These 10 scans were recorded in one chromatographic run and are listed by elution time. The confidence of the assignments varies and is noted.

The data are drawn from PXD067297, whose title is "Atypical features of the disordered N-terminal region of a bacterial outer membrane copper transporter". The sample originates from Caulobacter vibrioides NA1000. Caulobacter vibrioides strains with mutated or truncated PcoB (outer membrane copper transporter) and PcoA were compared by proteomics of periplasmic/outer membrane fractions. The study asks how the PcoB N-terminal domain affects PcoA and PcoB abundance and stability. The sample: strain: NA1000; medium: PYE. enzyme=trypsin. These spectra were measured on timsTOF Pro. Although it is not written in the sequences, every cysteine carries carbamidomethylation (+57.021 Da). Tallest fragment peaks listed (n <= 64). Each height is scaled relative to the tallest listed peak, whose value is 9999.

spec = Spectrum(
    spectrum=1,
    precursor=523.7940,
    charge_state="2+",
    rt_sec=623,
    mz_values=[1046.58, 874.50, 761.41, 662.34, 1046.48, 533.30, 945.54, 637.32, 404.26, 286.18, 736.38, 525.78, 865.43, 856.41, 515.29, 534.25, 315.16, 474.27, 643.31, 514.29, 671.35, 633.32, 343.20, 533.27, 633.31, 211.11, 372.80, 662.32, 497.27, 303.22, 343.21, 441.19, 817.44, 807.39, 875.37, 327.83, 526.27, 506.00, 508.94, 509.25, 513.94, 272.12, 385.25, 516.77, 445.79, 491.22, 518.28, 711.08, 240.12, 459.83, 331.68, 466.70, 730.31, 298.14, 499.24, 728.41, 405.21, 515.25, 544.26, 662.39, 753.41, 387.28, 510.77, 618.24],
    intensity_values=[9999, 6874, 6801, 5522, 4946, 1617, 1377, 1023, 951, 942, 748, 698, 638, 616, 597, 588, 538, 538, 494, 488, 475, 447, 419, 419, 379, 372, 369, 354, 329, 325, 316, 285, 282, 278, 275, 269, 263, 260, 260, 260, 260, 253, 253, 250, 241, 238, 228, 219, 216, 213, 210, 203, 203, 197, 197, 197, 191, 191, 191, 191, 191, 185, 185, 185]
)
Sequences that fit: {"TAIVEETRK": "99%"}
Ion assignments: 1046.58 is precursor+, 874.50 is y7+, 761.41 is y6+, 662.34 is y5+, 533.30 is y4+, 945.54 is y8+, 404.26 is y3+, 286.18 is b3+, 515.29 is precursor-NH3++, 514.29 is b5+, 303.22 is y2+, 385.25 is b4+, 331.68 is y5++

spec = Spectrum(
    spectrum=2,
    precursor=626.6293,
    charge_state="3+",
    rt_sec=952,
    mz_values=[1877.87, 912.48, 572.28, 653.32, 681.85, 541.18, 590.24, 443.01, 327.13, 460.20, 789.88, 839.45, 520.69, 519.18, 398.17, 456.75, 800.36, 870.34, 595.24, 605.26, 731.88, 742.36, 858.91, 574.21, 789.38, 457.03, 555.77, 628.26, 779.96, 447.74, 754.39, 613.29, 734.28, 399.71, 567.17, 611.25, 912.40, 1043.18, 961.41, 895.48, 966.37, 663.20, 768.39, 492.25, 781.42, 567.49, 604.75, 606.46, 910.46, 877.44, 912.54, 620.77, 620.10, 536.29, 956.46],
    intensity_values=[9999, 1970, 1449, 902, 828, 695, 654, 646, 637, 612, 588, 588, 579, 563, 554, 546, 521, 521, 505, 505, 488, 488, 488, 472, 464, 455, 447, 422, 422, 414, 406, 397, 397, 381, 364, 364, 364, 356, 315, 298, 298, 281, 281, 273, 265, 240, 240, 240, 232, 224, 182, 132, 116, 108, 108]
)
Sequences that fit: {"YHDTSEHGLGKIYDSR": "90%"}
Ion assignments: 572.28 is y15+++, 653.32 is y5+, 789.88 is y14++ 13C, 800.36 is b14-NH3++, 870.34 is b7+, 731.88 is y13++, 742.36 is b13-H2O++, 789.38 is y14++, 613.29 is b11++, 781.42 is y6+

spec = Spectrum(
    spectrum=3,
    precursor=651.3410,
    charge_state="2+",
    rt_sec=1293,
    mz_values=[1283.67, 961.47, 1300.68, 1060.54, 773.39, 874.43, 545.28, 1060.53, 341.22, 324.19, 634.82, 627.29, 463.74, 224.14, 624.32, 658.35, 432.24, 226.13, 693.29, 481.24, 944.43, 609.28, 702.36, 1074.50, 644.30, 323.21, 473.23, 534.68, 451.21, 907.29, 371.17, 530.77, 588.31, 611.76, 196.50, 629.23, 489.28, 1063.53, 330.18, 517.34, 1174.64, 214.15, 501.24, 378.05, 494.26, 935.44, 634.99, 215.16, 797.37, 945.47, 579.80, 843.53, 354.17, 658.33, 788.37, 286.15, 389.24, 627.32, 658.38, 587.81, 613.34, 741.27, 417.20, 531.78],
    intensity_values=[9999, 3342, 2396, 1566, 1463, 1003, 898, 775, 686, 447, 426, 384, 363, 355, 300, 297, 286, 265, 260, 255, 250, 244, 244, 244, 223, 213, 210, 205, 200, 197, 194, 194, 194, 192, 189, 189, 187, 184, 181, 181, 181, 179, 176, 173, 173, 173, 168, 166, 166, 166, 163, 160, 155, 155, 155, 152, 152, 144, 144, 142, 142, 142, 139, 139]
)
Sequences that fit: {"QLVSTDLNGQAR": "90%"}
Ion assignments: 961.47 is y9+, 1060.54 is y10+, 773.39 is y7+, 874.43 is y8+, 545.28 is y5+, 341.22 is b3+, 324.19 is b3-NH3+, 627.29 is b6-NH3+, 224.14 is b2-H2O+, 481.24 is y9++, 944.43 is y9-NH3+, 323.21 is b3-H2O+, 371.17 is int(NGQA), 530.77 is y10++, 214.15 is a2+, 417.20 is int(STDL)

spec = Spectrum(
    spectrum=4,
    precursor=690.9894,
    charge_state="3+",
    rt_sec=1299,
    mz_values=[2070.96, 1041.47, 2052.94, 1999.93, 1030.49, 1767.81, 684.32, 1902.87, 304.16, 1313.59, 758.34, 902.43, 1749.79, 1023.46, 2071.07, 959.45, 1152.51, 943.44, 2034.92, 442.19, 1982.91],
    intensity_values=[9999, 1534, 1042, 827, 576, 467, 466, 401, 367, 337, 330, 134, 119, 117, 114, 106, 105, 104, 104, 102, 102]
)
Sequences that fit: {"APSADKNFAQPWTHTDER": "90%"}
Ion assignments: 2070.96 is precursor+, 1041.47 is y8+, 1999.93 is y17+, 1030.49 is b10+, 1767.81 is b16+, 1902.87 is y16+, 304.16 is y2+, 758.34 is y6+, 902.43 is b9+, 1749.79 is b16-H2O+, 1023.46 is y8-H2O+, 1152.51 is y9-NH3+, 442.19 is b5+, 1982.91 is y17-NH3+

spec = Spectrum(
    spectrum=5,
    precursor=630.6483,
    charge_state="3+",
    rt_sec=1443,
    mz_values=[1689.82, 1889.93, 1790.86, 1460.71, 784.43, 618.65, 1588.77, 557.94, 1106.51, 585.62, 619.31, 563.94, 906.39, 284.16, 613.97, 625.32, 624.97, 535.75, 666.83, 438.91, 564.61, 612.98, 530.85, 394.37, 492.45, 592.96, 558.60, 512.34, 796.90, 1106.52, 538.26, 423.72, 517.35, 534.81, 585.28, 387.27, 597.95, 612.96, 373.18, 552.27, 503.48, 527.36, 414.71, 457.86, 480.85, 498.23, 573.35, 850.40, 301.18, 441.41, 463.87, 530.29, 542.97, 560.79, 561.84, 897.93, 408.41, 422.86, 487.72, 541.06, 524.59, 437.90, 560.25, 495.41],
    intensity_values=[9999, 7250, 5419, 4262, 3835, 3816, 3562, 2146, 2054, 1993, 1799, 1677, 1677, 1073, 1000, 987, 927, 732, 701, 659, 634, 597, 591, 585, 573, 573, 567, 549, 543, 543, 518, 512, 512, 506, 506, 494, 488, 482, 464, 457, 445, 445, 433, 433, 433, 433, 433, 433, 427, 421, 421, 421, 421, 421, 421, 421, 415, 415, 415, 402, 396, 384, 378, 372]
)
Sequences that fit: {"VTTQEERFDPDGQVIR": "90%"}
Ion assignments: 1689.82 is y14+, 1889.93 is precursor+, 1790.86 is y15+, 1460.71 is y12+, 784.43 is y7+, 1588.77 is y13+, 1106.51 is b9+, 563.94 is y14+++, 284.16 is b3-H2O+, 624.97 is precursor-NH3+++, 387.27 is y3+

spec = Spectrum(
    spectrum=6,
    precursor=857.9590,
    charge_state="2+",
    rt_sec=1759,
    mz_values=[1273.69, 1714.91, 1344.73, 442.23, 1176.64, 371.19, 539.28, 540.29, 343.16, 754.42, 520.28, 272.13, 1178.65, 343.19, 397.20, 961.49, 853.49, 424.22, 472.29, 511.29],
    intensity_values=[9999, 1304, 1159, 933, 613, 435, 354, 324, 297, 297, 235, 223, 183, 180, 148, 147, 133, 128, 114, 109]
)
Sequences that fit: {"AEAVAPPPEVPANPSIR": "99%"}
Ion assignments: 1273.69 is y12+, 1714.91 is precursor+, 1344.73 is y13+, 442.23 is b5+, 1176.64 is y11+, 371.19 is b4+, 539.28 is b6+, 540.29 is y10++, 754.42 is y7+, 520.28 is int(PPPEV), 272.13 is b3+, 961.49 is b10+, 853.49 is y8+, 424.22 is b5-H2O+, 472.29 is y4+, 511.29 is a6+

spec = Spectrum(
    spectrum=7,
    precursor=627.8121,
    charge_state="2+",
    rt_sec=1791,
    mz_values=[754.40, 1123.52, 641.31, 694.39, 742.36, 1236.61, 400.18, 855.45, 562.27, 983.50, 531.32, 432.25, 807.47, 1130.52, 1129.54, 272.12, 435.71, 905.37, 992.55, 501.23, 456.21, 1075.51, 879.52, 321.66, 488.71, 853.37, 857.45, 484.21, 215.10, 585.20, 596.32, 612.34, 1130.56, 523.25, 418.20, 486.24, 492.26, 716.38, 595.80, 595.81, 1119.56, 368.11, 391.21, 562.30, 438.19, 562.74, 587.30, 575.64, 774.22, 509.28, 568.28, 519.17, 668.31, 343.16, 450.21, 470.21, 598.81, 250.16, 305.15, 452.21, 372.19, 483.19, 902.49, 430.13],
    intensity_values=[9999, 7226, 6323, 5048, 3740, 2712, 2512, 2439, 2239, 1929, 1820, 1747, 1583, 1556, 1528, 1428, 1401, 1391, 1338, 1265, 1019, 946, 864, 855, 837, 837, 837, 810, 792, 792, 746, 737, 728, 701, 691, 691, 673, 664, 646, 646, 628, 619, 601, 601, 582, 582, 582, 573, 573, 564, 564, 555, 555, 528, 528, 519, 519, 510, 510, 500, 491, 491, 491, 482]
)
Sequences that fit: {"M[Oxidation]DNALYVGLSR": "90%"}
Ion assignments: 694.39 is y6+, 531.32 is y5+, 432.25 is y4+, 807.47 is y7+, 992.55 is y9+, 595.81 is precursor-CH4SO++

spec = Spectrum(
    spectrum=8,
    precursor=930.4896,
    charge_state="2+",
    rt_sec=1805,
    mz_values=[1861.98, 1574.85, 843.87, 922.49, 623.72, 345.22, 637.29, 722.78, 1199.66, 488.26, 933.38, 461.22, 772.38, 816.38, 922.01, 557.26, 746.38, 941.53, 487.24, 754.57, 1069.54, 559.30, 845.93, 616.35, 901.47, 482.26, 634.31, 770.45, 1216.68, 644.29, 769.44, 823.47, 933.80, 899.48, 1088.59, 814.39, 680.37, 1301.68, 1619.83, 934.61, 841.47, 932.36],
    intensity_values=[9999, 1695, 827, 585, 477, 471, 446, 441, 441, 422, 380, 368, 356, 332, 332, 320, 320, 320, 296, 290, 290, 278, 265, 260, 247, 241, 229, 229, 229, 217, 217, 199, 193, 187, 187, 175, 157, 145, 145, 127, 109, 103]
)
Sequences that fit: {"VADPSSSKFTAPLVDTPK": "90%"}
Ion assignments: 1574.85 is y15+, 345.22 is y3+, 1199.66 is y11-NH3+, 772.38 is b8+, 557.26 is b6+, 941.53 is y9+, 559.30 is y5+, 1216.68 is y11+, 644.29 is b7+, 769.44 is y7+, 823.47 is y8-NH3+, 1088.59 is y10+, 1301.68 is b13+

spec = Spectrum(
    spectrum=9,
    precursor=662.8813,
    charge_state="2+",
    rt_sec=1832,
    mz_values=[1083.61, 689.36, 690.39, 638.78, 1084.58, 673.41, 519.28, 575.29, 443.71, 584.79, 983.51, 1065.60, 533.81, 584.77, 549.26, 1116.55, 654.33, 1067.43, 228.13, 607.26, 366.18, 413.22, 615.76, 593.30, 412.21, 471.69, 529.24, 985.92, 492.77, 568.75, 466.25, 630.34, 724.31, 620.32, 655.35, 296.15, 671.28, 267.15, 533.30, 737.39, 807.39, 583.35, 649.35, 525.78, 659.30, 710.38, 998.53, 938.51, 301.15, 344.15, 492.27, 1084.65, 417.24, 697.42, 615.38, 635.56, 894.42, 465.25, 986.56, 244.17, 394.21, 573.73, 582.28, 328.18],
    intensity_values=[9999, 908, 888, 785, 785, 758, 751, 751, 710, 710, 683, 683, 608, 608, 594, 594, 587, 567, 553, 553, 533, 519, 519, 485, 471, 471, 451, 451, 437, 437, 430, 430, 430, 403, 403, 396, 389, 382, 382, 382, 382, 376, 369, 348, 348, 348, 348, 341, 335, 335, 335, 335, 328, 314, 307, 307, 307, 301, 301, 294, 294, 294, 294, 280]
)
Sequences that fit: {"AAVPSGGIGAAINVK": "60%", "anything else": "40%"}
Ion assignments: 1083.61 is y12+, 1065.60 is y12-H2O+, 228.13 is int(GGI), 533.30 is y12-H2O++, 710.38 is b9+, 615.38 is y6+, 465.25 is b6-H2O+, 986.56 is y11+

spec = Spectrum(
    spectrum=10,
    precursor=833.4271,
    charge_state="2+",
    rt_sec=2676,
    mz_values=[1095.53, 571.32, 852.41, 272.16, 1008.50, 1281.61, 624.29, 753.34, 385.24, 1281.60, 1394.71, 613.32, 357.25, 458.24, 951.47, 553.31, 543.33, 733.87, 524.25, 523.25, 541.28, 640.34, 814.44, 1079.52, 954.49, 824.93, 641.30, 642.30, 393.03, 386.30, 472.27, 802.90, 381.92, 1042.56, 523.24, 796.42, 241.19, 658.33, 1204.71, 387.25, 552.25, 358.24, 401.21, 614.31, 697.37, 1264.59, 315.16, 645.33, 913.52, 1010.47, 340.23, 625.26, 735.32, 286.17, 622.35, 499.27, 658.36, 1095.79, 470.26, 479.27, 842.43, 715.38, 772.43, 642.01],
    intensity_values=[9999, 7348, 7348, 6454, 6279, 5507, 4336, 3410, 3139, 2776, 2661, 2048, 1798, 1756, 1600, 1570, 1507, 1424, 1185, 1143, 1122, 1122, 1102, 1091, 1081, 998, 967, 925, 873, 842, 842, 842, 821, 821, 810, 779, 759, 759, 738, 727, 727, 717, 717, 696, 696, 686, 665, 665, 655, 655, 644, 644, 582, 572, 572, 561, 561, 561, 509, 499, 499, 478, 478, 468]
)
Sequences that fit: {"TVALWSGVVETGFDGK": "99%"}
Ion assignments: 1095.53 is y11+, 571.32 is b5+, 852.41 is y8+, 272.16 is b3+, 1008.50 is y10+, 1281.61 is y12+, 624.29 is y6+, 753.34 is y7+, 385.24 is b4+, 1394.71 is y13+, 357.25 is a4+, 458.24 is int(ALWS), 951.47 is y9+, 553.31 is b5-H2O+, 543.33 is a5+, 523.25 is y5+, 640.34 is b6-H2O+, 814.44 is b8+, 824.93 is precursor-NH3++, 641.30 is y12++, 1042.56 is b10+, 796.42 is b8-H2O+, 697.37 is b7-H2O+, 1264.59 is y12-NH3+, 913.52 is b9+, 735.32 is y7-H2O+, 658.36 is b6+, 715.38 is b7+